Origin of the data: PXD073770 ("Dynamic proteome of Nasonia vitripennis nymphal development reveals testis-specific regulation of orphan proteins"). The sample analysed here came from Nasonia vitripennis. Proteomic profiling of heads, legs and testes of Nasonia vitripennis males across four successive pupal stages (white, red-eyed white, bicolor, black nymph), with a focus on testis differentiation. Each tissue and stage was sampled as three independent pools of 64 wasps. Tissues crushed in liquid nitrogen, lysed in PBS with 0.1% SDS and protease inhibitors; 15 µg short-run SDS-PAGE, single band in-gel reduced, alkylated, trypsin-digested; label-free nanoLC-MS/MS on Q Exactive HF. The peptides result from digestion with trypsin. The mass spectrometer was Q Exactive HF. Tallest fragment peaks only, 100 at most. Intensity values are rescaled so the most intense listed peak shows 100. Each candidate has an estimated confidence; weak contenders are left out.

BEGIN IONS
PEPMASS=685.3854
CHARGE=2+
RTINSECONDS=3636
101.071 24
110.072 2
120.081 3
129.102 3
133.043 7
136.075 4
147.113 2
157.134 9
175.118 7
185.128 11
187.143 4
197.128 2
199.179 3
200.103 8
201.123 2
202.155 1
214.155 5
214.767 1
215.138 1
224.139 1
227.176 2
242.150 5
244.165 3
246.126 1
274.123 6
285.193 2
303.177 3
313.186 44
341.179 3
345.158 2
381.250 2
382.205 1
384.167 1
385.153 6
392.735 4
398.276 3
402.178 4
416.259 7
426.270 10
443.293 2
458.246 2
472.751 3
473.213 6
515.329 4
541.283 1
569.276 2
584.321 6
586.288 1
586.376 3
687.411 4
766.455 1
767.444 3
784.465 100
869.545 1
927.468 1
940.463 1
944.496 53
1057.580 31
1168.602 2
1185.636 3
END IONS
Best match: LAQLC(+57.02)PTAVLQR
Conf.: near certain
Alternative assignments: -
Modified residues: carbamidomethylation on C5 | Chemical formula: C59H104N18O17S | Calculated monoisotopic mass: 1368.7548 Da | Explained intensity: 86% | Backbone bonds with an ion: 9 of 11 | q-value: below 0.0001 | Protein: TATA-binding protein interacting (TIP20) domain-containing protein (A0A7M7G789) | Observed mass: 1368.756 Da
Annotation:
| m/z | ion |
|---|---|
| 101.071 | Imm-Q |
| 133.043 | Imm-C(cam) |
| 157.134 | a2 |
| 175.118 | y1 |
| 185.128 | b2 |
| 200.103 | internal-AQ |
| 214.155 | internal-QL-CO |
| 242.150 | internal-QL |
| 246.126 | internal-LC(+57.02)-CO |
| 274.123 | internal-LC(+57.02) |
| 285.193 | a3 |
| 303.177 | y2 |
| 313.186 | b3 |
| 392.735 | y7 2+ |
| 398.276 | a4 |
| 402.178 | internal-QLC(+57.02) |
| 416.259 | y3 |
| 426.270 | b4 |
| 472.751 | y8 2+ |
| 473.213 | internal-AQLC(+57.02) |
| 515.329 | y4 |
| 569.276 | b5-NH3 |
| 584.321 | y10-H2O 2+ |
| 687.411 | y6 |
| 766.455 | y7-H2O |
| 767.444 | y7-NH3 |
| 784.465 | y7 |
| 927.468 | y8-NH3 |
| 944.496 | y8 |
| 1057.580 | y9 |
| 1168.602 | y10-NH3 |
| 1185.636 | y10 |